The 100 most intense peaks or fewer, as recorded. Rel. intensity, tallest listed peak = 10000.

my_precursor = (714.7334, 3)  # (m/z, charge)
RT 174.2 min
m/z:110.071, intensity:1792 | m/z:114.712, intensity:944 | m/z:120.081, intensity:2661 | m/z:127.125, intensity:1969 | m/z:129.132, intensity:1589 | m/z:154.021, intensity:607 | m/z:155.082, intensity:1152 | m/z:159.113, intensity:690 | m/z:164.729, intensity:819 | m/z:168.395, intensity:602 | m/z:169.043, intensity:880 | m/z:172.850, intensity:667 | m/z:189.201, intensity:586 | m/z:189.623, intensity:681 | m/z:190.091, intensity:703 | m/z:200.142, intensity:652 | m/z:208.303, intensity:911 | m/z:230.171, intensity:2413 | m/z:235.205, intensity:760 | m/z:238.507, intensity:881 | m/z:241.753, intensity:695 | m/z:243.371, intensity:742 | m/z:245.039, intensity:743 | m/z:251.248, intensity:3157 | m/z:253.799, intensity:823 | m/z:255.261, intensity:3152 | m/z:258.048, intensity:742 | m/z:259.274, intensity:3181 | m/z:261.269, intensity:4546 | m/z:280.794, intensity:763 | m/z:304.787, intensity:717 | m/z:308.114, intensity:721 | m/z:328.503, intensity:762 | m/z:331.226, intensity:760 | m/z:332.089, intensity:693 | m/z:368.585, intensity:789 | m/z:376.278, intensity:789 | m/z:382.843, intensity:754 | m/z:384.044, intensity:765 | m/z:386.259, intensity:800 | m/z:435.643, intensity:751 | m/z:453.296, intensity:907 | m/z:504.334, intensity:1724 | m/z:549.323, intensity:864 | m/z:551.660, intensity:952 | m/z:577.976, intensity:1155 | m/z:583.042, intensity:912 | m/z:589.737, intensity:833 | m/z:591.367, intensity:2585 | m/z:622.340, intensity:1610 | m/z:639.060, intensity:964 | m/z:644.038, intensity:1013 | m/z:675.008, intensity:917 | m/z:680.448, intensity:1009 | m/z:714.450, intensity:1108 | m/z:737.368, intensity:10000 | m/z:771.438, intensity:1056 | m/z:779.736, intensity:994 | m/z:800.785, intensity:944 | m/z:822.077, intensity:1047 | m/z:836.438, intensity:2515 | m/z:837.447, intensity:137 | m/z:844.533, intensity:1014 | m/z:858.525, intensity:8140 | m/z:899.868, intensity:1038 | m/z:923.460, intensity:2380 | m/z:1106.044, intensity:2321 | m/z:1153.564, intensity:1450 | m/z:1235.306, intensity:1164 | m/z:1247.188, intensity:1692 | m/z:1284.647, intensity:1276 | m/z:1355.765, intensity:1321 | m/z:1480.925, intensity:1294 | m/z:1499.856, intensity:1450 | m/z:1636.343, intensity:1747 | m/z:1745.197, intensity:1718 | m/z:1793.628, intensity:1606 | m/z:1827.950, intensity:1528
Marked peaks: 376.28 -> y1 +K[TMT6plex] | 504.33 -> y2 +Q | 591.37 -> y3 +S | 858.53 -> y6 +PGL | 622.34 -> b4 | 737.37 -> b5 +D | 836.44 -> b6 +V | 923.46 -> b7 +S | 1153.56 -> b9-H2O | 120.08 -> imm(F) | 230.17 -> whole tag | 127.13 -> tag reporter | 129.13 -> tag reporter | 837.45 -> b6+i
Sequence: [TMT6plex]-GTYADVSFTLPGLSQK[TMT6plex] (confidence 0.99)
PTMs: a TMT 6/10/11-plex tag on the N-terminus and a TMT 6/10/11-plex tag on K16 | Molecular formula: C92[13C]8H158N20[15N]2O29 | Theoretical neutral mass: 2141.1774 Da | Precursor error: +0.4 ppm | Intensity explained: 35% | Taxon: Mytilus galloprovincialis | Order taken from the database: G1-A4, F8-L10, P11-L13

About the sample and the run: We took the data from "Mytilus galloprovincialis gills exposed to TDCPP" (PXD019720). Sample origin: Mytilus galloprovincialis. Conditions of this sample: run type: fraction series; material: gills; mixed conditions: control, solvent control (acetone) and TDCPP 10 µg/L at 7 and 28 days; extract: high pH reversed-phase peptide fraction; fraction: fraction 6. Proteolysis: trypsin. Note that the instrument was LTQ Orbitrap Elite.